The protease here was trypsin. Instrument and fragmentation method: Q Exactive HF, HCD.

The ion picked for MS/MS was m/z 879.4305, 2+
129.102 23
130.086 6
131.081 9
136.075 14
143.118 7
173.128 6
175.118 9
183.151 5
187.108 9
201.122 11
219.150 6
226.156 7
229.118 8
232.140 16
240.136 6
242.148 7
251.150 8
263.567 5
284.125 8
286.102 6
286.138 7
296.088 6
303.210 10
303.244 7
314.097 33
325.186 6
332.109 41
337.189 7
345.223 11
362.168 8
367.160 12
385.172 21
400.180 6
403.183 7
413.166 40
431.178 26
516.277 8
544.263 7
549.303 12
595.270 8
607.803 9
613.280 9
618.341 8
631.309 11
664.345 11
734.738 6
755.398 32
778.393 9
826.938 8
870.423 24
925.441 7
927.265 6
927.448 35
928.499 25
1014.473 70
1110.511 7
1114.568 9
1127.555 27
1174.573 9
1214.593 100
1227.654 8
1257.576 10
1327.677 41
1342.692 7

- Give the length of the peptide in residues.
  Residue count: 16.

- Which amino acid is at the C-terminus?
  Arginine, R.

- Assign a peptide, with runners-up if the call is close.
  1. EDSVISLSGDHC[Carbamidomethyl]IIGR (firm, 99%)

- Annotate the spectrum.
  175.118 -> y1, 232.140 -> y2, 345.223 -> y3, 618.341 -> y5, 755.398 -> y6, 870.423 -> y7, 927.448 -> y8, 1014.473 -> y9, 1127.555 -> y10, 1214.593 -> y11, 607.803 -> y11^2+, 1327.677 -> y12, 664.345 -> y12^2+, 332.109 -> b3, 431.178 -> b4, 544.263 -> b5, 314.097 -> b3-18, 413.166 -> b4-18, 613.280 -> b6-18, 403.183 -> a4, 173.128 -> internal IS-28, 187.108 -> internal SV, 201.122 -> internal IS

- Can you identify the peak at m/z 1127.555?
  The peak at m/z 1127.555 is the ion y10, which here means the last 10 residues (LSGDHCIIGR), charge 1+.